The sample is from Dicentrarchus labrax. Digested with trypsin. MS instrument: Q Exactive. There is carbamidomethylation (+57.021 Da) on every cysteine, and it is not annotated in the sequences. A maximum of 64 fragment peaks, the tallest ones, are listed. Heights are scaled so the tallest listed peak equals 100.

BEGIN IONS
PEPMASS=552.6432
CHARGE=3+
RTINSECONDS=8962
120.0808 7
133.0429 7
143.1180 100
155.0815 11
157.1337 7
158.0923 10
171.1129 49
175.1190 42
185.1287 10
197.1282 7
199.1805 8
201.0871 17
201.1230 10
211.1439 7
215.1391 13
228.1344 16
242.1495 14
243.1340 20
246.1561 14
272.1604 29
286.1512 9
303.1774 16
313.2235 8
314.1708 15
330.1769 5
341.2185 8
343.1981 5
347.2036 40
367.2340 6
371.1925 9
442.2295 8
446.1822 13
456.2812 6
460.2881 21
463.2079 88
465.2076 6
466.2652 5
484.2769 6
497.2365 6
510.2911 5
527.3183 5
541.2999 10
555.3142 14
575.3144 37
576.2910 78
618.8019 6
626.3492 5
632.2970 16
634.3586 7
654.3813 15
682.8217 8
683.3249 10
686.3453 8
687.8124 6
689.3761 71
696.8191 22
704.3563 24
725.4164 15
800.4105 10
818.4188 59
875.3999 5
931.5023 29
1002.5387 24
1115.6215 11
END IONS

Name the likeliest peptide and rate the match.
AVGLAELALELLCQR (99%)

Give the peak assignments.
{"175.1190": "y1", "303.1774": "y2", "463.2079": "y3", "576.2910": "y4", "689.3761": "y5", "818.4188": "y6", "931.5023": "y7", "1002.5387": "y8", "1115.6215": "y9", "171.1129": "b2", "228.1344": "b3", "341.2185": "b4", "541.2999": "b6", "654.3813": "b7", "725.4164": "b8", "158.0923": "y1-NH3", "286.1512": "y2-NH3", "446.1822": "y3-NH3", "800.4105": "y6-H2O", "143.1180": "a2", "313.2235": "a4", "157.1337": "internal LA-CO", "185.1287": "internal LA", "201.0871": "internal AE", "215.1391": "internal EL-CO", "242.1495": "internal GLA", "243.1340": "internal EL", "314.1708": "internal LAE", "371.1925": "internal GLAE", "133.0429": "Imm-C(cam)"}

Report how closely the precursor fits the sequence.
m/z (calc) = 552.6432; error = +0.1 ppm.

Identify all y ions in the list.
y1, y2, y3, y4, y5, y6, y7, y8 and y9.

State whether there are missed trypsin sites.
No site was missed.